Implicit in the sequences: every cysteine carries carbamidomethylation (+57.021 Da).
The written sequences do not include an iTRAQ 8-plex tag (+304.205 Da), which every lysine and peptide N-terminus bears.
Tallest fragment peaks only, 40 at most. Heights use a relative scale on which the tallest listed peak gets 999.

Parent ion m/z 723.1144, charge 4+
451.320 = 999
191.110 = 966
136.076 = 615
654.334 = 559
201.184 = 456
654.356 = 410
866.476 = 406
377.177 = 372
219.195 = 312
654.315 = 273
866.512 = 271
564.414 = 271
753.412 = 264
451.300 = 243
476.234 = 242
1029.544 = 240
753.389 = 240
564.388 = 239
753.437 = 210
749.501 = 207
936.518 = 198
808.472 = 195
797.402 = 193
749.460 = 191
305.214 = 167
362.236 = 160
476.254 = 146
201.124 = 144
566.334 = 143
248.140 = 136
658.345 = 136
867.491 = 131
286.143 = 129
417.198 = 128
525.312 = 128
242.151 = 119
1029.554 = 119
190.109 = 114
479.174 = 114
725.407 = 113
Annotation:
451.320,y1 +K
566.334,y2 +D
797.402,b4
305.214,tag ion
Interpretation: FEESVTEAVESFTESISFDK, 0.60 / another sequence or form, 0.40
Neutral mass: 2888.428 Da

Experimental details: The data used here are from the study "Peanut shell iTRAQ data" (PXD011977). Taxon: Arachis hypogaea. Sample details: run type: fraction series; material: shell; extract: high-pH reversed-phase peptide fraction; itraq channels: mixed treatment conditions. The protease used was trypsin. The peptides were measured on TripleTOF 5600.